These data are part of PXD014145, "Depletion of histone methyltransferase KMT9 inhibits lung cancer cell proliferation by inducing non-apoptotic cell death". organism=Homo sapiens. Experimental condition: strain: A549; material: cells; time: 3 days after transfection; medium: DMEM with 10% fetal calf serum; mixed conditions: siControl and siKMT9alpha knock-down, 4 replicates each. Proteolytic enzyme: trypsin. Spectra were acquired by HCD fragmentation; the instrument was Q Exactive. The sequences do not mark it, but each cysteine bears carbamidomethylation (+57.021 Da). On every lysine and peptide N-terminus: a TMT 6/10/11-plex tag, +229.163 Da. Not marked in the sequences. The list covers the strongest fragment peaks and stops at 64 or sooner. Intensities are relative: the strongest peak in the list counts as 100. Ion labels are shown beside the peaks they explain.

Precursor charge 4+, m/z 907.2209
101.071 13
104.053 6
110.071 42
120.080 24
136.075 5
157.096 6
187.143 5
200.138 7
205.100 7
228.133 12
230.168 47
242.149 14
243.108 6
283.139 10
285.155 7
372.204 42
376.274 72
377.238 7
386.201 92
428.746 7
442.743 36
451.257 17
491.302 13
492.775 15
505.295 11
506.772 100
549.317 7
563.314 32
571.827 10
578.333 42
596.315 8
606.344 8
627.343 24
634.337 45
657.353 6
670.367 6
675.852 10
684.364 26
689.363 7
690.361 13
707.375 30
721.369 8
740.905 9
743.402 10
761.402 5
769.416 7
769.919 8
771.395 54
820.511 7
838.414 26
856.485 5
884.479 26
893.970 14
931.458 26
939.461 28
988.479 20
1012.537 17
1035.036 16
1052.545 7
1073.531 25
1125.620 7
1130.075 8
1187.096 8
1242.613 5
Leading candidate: not identified
Observed mass: 3624.854 Da